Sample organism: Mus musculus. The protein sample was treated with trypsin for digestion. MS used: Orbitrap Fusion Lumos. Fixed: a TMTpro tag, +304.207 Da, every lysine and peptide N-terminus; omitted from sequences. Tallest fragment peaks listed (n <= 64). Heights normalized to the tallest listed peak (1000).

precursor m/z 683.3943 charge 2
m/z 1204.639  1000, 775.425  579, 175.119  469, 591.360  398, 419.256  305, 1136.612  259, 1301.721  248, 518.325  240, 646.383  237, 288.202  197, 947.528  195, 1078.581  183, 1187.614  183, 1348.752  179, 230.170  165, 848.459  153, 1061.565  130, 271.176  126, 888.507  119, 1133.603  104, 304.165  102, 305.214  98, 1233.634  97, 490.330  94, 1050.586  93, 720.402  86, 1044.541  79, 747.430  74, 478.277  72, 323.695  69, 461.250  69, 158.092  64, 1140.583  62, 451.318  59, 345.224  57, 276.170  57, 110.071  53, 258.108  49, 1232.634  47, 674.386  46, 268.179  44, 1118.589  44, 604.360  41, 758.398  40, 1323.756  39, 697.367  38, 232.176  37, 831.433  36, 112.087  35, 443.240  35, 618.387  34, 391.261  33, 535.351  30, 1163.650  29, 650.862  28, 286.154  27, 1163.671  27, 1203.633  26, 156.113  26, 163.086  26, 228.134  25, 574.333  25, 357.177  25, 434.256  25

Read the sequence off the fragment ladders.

Taking the precursor at m/z 683.3943 with its charge of 2+, we get a neutral mass of 1364.774 Da.

y ladder (C-terminus first), start = water + proton (19.018):
y1 175.119: +156.101 = R
y2 288.202: +113.083 = L/I
y3 478.277: +190.075 = W(+3.99)
y4 591.360: +113.083 = L/I
y5 720.402: +129.042 = E
y6 848.459: +128.057 = Q
y7 947.528: +99.069 = V
Last y -> MH+ (whole peptide): 418.25 = N with the terminal +304.21

b series, N-terminal residue first, counted from a proton (1.007):
b1 419.256: +418.249 = N with the terminal +304.21
b2 518.325: +99.069 = V
b3 646.383: +128.058 = Q
b4 775.425: +129.042 = E
b5 888.507: +113.082 = L/I
b6 1078.581: +190.074 = W(+3.99)
The last b ion falls 269.19 short of MH+ minus water, which corresponds to a gap (could be L/I + R, in either order)

Peptide: NVQELW[+3.9949]LR | calculated mass: 1364.774 Da. The mass differences alone cannot distinguish L from I.

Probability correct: 0.90
Peak annotations:
112.09	Imm-R-NH3
158.09	y1-NH3
175.12	y1
228.13	int VQ
258.11	int QE
271.18	y2-NH3
276.17	int LW[+3.9949]-CO
288.20	y2
304.17	int LW[+3.9949]
305.21	intact tag
357.18	int VQE
391.26	a1
419.26	b1
461.25	y3-NH3
478.28	y3
490.33	a2
518.33	b2
574.33	y4-NH3
591.36	y4
618.39	a3
646.38	b3
674.39	precursor-H2O^2+
720.40	y5
747.43	a4
758.40	b4-NH3
775.43	b4
831.43	y6-NH3
848.46	y6
888.51	b5
947.53	y7
1050.59	a6
1061.57	b6-NH3
1078.58	b6